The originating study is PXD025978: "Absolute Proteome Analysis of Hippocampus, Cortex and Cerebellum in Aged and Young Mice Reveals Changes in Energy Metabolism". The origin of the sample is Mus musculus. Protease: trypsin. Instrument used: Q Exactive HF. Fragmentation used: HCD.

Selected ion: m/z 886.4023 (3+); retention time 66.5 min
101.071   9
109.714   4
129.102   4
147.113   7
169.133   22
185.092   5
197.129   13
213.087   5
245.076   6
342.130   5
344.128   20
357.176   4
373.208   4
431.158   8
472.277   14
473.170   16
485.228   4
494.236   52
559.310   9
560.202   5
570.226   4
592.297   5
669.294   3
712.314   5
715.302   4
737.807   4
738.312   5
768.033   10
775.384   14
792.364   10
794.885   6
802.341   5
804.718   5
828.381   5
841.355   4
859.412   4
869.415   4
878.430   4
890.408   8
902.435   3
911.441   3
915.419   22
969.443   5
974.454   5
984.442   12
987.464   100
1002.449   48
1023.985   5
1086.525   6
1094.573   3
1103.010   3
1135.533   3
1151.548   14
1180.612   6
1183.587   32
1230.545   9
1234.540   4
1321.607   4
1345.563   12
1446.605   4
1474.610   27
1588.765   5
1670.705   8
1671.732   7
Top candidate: DENERASLSPMDEPVPDSESPVEK (almost certain)
Molecular formula: C109H173N29O46S | Calculated monoisotopic mass: 2656.1810 Da | Intensity explained: 78% | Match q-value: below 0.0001 | Protein match: Microtubule-associated protein 1B (Map1b, P14873) | Organism: Mus musculus | Order taken from the database: D1-E2, N3-A6, P10-M11, S18-E19, P21-E23
Peak annotations:
y1+: 147.113
y4+: 472.277
y5+: 559.310
y7+: 775.384
y8+: 890.408
y9+: 987.464
y9++: 494.236
y10+: 1086.525
y11+: 1183.587
y11++: 592.297
y15++: 828.381
b2+: 245.076
b6+: 715.302
b7+: 802.341
b8+: 915.419
b9+: 1002.449
b11+: 1230.545
b12+: 1345.563
b13+: 1474.610
b13++: 737.807
y1-H2O+: 129.102
y9-H2O+: 969.443
y9-H2O++: 485.228
b9-H2O+: 984.442
a9+: 974.454
int(PV-CO): 169.133
int(SP): 185.092
int(PV): 197.129
int(PD): 213.087
int(DEP): 342.130
int(PMD): 344.128
int(SPMD): 431.158
int(PMDE): 473.170
int(PMDEP): 570.226
int(PMDEPV): 669.294
b13++ M+1: 738.312